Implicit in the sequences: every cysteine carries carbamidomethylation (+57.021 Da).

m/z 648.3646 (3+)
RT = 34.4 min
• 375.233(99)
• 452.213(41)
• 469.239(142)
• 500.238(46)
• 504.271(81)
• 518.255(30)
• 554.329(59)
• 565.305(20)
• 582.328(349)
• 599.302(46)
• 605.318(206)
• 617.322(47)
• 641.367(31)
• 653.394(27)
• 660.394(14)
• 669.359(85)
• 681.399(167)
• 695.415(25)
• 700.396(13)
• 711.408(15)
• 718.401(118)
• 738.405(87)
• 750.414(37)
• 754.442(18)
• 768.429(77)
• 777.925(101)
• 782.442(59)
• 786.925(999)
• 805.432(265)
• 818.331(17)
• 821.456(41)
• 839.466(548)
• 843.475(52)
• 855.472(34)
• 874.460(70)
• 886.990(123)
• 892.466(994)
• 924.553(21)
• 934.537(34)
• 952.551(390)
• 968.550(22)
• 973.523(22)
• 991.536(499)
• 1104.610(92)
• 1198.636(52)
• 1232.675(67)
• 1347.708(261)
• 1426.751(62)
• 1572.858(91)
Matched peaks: 469.239 = PKDQ internal | 504.271 = y4 | 582.328 = PKDQI internal | 605.318 = y5 | 681.399 = PKDQIV internal | 700.396 = y6-H2O | 711.408 = b7 | 718.401 = y6 | 738.405 = y13++ | 777.925 = y14-H2O++ | 786.925 = y14++ | 805.432 = y7 | 821.456 = b8-H2O | 839.466 = b8 | 843.475 = y15++ | 874.460 = y8-H2O | 886.990 = y16++ | 892.466 = y8 | 924.553 = a9 | 934.537 = b9-H2O | 952.551 = b9 | 973.523 = y9-H2O | 991.536 = y9 | 1104.610 = y10 | 1232.675 = y11 | 1347.708 = y12 | 1572.858 = y14
Peptide: AVSIPKDQIVSSLTEVEK - 99%
Modifications: none
Formula: C85H147N21O30
Calculated monoisotopic mass: 1942.0623 Da
Error: +5.0 ppm
Share of listed intensity explained: 86%
Neutral mass: 1942.072 Da
Specificity: one end was not made by the enzyme

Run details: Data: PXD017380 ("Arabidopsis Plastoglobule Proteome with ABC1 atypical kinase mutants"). The sample originates from Arabidopsis thaliana. Conditions of this sample: strain: Col-0; time: 2.5 weeks growth; medium: soil, 16 hour photoperiod. The protease here was trypsin. The instrument in this experiment was Q Exactive.